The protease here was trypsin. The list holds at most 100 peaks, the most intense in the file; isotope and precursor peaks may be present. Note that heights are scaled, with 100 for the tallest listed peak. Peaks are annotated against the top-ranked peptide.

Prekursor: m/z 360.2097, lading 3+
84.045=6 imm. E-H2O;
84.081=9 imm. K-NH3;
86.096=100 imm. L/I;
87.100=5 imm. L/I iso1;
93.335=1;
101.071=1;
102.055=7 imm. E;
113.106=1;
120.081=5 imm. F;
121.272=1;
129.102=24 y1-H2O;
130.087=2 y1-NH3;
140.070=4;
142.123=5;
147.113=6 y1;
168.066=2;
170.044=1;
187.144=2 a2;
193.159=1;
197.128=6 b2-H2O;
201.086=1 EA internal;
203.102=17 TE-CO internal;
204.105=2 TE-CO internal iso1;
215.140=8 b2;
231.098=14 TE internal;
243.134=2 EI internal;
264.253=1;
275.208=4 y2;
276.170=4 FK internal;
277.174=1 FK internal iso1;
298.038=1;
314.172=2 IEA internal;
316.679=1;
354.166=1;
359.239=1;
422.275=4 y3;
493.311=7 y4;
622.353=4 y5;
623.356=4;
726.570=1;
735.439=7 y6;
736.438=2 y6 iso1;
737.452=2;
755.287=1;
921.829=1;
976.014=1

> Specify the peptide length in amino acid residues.
9 residues.

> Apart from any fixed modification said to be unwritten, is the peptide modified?
None to report.

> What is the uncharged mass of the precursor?
(m/z − 1.00728) × 3 = 1077.607 Da.

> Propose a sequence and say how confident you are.
ITEIEAFKK
Confidence: 0.99

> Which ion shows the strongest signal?
The ion at m/z 86.096 is imm. L/I, corresponding to the immonium ion of leucine or isoleucine.

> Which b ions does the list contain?
b2.

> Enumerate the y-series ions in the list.
y1, y2, y3, y4, y5 and y6.

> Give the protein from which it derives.
Transaldolase (tal, Q9ZJC5, Helicobacter pylori), residues 273 to 281.